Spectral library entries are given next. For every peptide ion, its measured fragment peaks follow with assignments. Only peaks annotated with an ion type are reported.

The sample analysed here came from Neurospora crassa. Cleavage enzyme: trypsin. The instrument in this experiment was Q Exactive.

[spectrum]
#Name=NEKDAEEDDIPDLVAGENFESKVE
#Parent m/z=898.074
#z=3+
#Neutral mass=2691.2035
"mz","norm. int. (%)","Annotation"
"102.056","21","imm(E)"
"120.081","100","imm(F)"
"130.050","12","y1-H2O"
"148.061","32","y1"
"216.098","14","a2"
"229.119","13","y2-H2O"
"244.094","16","b2"
"247.127","16","y2"
"301.116","10","GEN internal"
"315.204","9","SKV internal"
"326.171","85","DIP internal"
"375.224","15","y3"
"391.163","10","ENF internal"
"425.239","19","PDLV internal"
"462.258","20","y4"
"487.218","12","b4"
"496.276","9","PDLVA internal"
"523.703","9","b9²⁺"
"558.250","12","b5"
"591.306","10","y5"
"816.349","9","b7"
"1038.473","14","y9"
"1046.387","35","b9"
"1109.516","16","y10"
"1159.485","23","b10"
How sure: 99%

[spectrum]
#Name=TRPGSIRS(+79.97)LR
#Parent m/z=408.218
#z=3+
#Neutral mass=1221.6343
"mz","norm. int. (%)","Annotation"
"112.087","26","imm(R-NH3)"
"157.109","8","y1-H2O"
"158.093","14","y1-NH3"
"175.119","63","y1"
"241.130","37","b2-NH3"
"258.156","17","b2"
"288.203","19","y2"
"357.225","15","y3-H3PO4"
"375.560","100","parent-H3PO4³⁺"
"384.729","7","b7²⁺"
"385.738","9","y7-H3PO4²⁺"
"419.239","14","b8-H3PO4²⁺"
"434.262","71","y8-H3PO4²⁺"
"471.271","7","a5"
"481.252","8","b5-H2O"
"499.264","17","b5"
How sure: 99%